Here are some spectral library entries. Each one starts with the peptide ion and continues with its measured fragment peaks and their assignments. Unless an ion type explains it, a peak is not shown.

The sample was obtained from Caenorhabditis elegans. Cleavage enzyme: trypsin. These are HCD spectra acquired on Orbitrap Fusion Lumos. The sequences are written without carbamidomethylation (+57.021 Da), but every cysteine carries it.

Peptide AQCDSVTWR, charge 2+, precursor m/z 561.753
133.0430	4	imm(C(cam))
173.1297	3	int VT-CO
175.1198	10	y1+
183.0771	15	b2-NH3+
200.1036	27	b2+
201.1242	3	int VT
360.1387	3	b3+
361.1982	5	y2+
445.2209	3	y3-NH3+
462.2476	21	y3+
517.2323	11	y8-H2O++
648.3497	28	y5+
745.3658	3	y6-H2O+
763.3761	27	y6+
905.3972	3	y7-H2O+
923.4064	100	y7+
1034.4360	11	y8-NH3+
Match confidence: 99%

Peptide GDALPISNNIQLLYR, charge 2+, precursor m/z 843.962
173.0560	2	b2+
175.1202	2	y1+
183.1501	13	int LP-CO
211.1450	6	int LP
216.0986	4	a3+
226.0832	2	b3-H2O+
244.0941	29	b3+
298.1764	3	int PIS
329.1839	6	a4+
338.1838	5	y2+
357.1819	2	b4+
451.2670	4	y3+
526.2632	2	int PISNN
564.3521	3	y4+
657.3642	3	y11-NH3++
665.8829	16	y11++
692.4148	8	y5+
805.4965	6	y6+
919.5400	7	y7+
1033.5845	12	y8+
1120.6168	47	y9+
1233.6951	11	y10+
1312.7399	2	y11-H2O+
1313.7395	4	y11-NH3+
1330.7537	100	y11+
Match confidence: 99%

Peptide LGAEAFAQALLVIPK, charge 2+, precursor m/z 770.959
120.0811	4	imm(F)
129.0661	6	int GA
129.1028	5	y1-H2O+
147.1134	9	y1+
171.1134	27	b2+
173.0929	4	int AE-CO
183.0752	3	int AE-H2O
191.1192	5	int AF-CO
200.1043	4	int AQ
201.0878	25	int AE
211.1448	5	int IP
219.1135	3	int AF
226.1561	12	y2-H2O+
242.1507	25	b3+
244.1666	100	y2+
258.1097	21	int GAE
272.1248	11	int AEA
290.1507	4	int AFA
298.2142	11	int ALL
313.1899	7	int QAL
326.2449	7	int LLV
329.1478	27	int GAEA
343.2008	9	a4+
347.1725	4	int FAQ
353.1834	9	b4-H2O+
357.2517	25	y3+
371.1953	19	b4+
397.2853	13	int ALLV
414.2368	6	a5+
418.2099	6	int AFAQ
424.2228	5	b5-H2O+
426.2747	5	int QALL
442.2317	11	b5+
456.3206	8	y4+
561.3080	4	a6+
569.4077	11	y5+
571.2931	4	b6-H2O+
589.2983	7	b6+
660.3412	4	b7+
682.4921	11	y6+
753.5269	14	y7+
859.4362	11	b9+
864.5572	5	y8-NH3+
881.5872	19	y8+
952.6239	31	y9+
972.5140	10	b10+
1085.6002	6	b11+
1099.6913	24	y10+
1100.7000	32	y10+ iso1
1170.7277	16	y11+
1171.7357	21	y11+ iso1
Match confidence: 99%

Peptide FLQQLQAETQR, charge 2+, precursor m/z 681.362
120.0808	21	imm(F)
175.1190	14	y1+
214.1547	10	int LQ-CO
233.1654	51	a2+
242.1516	19	int LQ
257.1259	28	int QQ
261.1609	19	b2+
370.2100	12	int LQQ
389.2216	23	b3+
404.2272	26	y3+
517.2757	11	b4+
533.2702	34	y4+
542.2825	53	y9-H2O++
604.3083	56	y5+
714.3565	15	y6-H2O+
715.3361	16	y6-NH3+
732.3654	100	y6+
845.4513	87	y7+
956.4854	22	y8-NH3+
973.5090	85	y8+
1084.5365	26	y9-NH3+
1101.5638	64	y9+
Match confidence: 99%